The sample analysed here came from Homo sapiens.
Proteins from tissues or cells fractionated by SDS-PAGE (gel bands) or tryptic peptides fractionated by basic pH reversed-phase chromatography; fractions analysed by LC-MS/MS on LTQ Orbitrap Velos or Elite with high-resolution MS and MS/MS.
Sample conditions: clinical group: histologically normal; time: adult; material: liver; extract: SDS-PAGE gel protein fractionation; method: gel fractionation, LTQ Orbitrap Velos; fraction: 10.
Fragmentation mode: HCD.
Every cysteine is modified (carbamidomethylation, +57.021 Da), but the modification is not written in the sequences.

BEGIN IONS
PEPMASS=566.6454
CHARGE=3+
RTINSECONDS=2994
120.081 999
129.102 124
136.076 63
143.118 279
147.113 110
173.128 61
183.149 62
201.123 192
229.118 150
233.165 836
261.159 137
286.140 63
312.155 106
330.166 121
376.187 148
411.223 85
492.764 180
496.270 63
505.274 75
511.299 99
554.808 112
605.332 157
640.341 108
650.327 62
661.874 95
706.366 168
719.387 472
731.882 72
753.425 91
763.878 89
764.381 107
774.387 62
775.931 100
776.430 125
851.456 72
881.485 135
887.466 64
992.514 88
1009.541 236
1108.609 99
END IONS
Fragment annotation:
147.113: y1
511.299: y4
640.341: y5
753.425: y6
881.485: y7
1009.541: y8
505.274: y8++
1108.609: y9
554.808: y9++
605.332: y10++
661.874: y11++
775.931: y13++
261.159: b2
376.187: b3
719.387: b12++
129.102: y1-H2O
992.514: y8-NH3
496.270: y8-H2O++
233.165: a2
173.128: TV-CO internal
201.123: TV internal
229.118: LD internal
312.155: DLT-H2O internal
330.166: DLT internal
120.081: immonium F
776.430: y13++ 13C
Leading candidate: FLDLTVQQIEHLNK (prob. 99%)
PTMs: none | Chemical formula: C77H124N20O23 | Calculated mass: 1696.9148 Da | Share of listed intensity explained: 78% | Species: Homo sapiens | Measured neutral mass: 1696.914 Da | Residues whose order the peaks leave open: H11-L12